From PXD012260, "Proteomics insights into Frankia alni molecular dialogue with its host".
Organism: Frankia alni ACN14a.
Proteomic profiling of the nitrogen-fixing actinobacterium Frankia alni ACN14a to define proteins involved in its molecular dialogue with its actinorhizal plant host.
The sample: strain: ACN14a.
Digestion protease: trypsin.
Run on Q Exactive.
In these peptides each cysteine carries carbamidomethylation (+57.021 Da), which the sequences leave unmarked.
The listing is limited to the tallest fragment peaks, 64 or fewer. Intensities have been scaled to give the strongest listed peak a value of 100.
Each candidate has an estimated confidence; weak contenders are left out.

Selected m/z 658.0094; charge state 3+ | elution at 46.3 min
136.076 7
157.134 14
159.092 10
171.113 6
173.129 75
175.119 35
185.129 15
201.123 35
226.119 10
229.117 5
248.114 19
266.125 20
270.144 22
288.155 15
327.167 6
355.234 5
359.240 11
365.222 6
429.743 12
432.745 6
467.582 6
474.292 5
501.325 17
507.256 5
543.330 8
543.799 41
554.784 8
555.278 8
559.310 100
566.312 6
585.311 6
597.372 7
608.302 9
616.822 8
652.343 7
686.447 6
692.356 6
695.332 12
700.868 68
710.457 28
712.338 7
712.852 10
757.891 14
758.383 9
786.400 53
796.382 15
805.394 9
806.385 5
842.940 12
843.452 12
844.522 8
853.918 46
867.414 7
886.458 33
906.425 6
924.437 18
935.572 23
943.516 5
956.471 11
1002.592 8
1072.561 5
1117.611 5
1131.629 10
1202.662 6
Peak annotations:
175.119 y1 +R
501.325 y4 +VAR
365.222 y6++ +LD
1117.611 y10
559.310 y10++
616.822 y11++ +D
652.343 y12++ +A
700.868 y13++ +P
757.891 y14++ +N
786.400 y15++ +G
842.940 y16++ +I
886.458 y17++ +S
201.123 b2 +SL
288.155 b3 +S
692.356 y13-NH3++
270.144 b3-H2O
555.278 b6-NH3
173.129 a2
157.134 int(AL-CO)
171.113 int(IG)
185.129 int(AL)
229.117 int(LD)
136.076 imm. Y
Best hit: SLSIGNPADGPYALDVARR
Match confidence: 0.90
Runners-up: none close
Formula: C85H138N26O28
Monoisotopic mass: 1971.0174 Da
Explained intensity: 55%
Cleavages seen: 11 of 18
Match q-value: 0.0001
Observed mass: 1971.006 Da
Residues the ladder does not order: S1-L2, G10-A13, L14-D15, V16-R18
Likely co-fragmented peptide: RLEVVLPAGLGATSTSSASR, charge 3, m/z 658.03; its peaks: b5 597.372, y6 608.302, y7 695.332, b6 710.457, y8 796.382, y9 867.414, y10 924.437, b9 935.572